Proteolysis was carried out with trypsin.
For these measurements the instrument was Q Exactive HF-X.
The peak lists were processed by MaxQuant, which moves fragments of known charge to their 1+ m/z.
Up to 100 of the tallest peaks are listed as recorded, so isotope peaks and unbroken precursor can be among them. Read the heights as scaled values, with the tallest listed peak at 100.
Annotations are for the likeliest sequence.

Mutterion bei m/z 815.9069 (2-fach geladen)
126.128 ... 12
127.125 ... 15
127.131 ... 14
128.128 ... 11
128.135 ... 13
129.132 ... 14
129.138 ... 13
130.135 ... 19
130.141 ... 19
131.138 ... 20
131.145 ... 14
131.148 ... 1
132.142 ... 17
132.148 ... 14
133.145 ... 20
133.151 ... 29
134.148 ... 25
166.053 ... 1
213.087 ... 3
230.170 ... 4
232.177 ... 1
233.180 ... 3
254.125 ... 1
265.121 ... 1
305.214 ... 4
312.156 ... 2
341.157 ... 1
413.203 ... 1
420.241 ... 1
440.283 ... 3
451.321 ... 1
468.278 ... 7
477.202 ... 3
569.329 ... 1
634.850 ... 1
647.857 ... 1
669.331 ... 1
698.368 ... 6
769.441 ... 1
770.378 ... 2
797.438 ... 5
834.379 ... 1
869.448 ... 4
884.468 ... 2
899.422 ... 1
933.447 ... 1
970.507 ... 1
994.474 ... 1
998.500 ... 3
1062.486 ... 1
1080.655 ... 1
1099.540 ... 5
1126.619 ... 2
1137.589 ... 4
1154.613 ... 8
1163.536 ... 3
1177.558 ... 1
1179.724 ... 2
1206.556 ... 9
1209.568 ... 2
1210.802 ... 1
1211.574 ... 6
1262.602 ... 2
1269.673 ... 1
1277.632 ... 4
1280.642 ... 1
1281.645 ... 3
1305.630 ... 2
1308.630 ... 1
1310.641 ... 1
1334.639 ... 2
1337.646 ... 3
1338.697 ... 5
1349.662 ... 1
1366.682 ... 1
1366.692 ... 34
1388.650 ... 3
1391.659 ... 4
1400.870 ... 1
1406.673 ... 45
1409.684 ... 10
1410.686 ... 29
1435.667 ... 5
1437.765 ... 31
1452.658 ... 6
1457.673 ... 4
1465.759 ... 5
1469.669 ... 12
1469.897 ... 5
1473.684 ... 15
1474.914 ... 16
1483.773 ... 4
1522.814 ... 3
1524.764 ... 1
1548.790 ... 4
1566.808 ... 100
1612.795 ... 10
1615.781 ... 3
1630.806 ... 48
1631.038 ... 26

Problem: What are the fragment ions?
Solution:
- 126.128: reporter ion
- 127.125: reporter ion
- 127.131: reporter ion
- 128.128: reporter ion
- 128.135: reporter ion
- 129.132: reporter ion
- 129.138: reporter ion
- 130.135: reporter ion
- 130.141: reporter ion
- 131.138: reporter ion
- 131.145: reporter ion
- 131.148: reporter ion
- 132.142: reporter ion
- 132.148: reporter ion
- 133.145: reporter ion
- 133.151: reporter ion
- 134.148: reporter ion
- 166.053: y1
- 265.121: y2
- 305.214: cleaved tag
- 413.203: y4-64
- 440.283: a1
- 468.278: b1
- 477.202: y4
- 569.329: b2
- 698.368: b3
- 769.441: a4
- 770.378: y7-64
- 797.438: b4
- 834.379: y7
- 869.448: y8-64
- 884.468: b5
- 933.447: y8
- 1062.486: y9
- 1099.540: y10-64
- 1126.619: a7
- 1137.589: b7-17
- 1154.613: b7
- 1163.536: y10
- 1338.697: a9
- 1349.662: b9-17
- 1366.692: b9
- 1437.765: a10
- 1465.759: b10
- 1630.806: p

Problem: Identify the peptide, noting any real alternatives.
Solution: [TMTpro]-YTEVSNRPDVM[Oxidation]
Reliability: 0.99

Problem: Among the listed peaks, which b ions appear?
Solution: b1, b2, b3, b4, b5, b7, b9 and b10.

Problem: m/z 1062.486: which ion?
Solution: The ion observed at m/z 1062.486 is y9. It represents the last 9 residues (EVSNRPDVM), charge 1+.